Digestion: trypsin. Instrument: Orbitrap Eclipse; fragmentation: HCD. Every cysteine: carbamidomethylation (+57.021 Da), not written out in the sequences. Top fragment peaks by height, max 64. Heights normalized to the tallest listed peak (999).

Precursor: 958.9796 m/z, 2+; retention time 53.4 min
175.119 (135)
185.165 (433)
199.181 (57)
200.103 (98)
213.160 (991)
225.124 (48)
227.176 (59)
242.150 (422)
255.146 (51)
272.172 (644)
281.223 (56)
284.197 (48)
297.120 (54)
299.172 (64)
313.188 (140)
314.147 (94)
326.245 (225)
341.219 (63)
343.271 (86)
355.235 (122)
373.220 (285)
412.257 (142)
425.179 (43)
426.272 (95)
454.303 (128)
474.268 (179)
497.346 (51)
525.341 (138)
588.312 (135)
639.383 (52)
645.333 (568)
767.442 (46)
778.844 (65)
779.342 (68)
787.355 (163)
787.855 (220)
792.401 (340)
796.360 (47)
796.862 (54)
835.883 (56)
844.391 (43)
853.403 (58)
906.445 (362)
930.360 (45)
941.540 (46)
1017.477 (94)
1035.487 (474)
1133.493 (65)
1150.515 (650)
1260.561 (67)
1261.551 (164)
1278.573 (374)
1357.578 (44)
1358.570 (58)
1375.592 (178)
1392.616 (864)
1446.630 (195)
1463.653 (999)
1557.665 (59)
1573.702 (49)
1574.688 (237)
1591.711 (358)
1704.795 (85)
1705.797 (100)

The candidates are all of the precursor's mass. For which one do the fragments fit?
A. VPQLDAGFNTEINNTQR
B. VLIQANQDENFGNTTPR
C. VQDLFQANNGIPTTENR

B

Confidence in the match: firm
Assigned peaks:
  175.119 y1
  272.172 y2
  373.220 y3
  474.268 y4
  588.312 y5
  645.333 y6
  792.401 y7
  906.445 y8
  1035.487 y9
  1150.515 y10
  1278.573 y11
  1392.616 y12
  1463.653 y13
  1591.711 y14
  796.360 y14++
  1704.795 y15
  213.160 b2
  326.245 b3
  454.303 b4
  525.341 b5
  639.383 b6
  767.442 b7
  255.146 y2-NH3
  1017.477 y9-H2O
  1133.493 y10-NH3
  1260.561 y11-H2O
  1261.551 y11-NH3
  1375.592 y12-NH3
  1446.630 y13-NH3
  1573.702 y14-H2O
  1574.688 y14-NH3
  787.355 y14-H2O++
  844.391 y15-NH3++
  185.165 a2
  497.346 a5
  199.181 int. LI-CO
  200.103 int. QA
  227.176 int. LI
  242.150 int. IQ
  313.188 int. IQA
  314.147 int. QAN
  355.235 int. LIQ
  426.272 int. LIQA
  787.855 y14-H2O++ M+1
  796.862 y14++ M+1
  1705.797 y15 M+1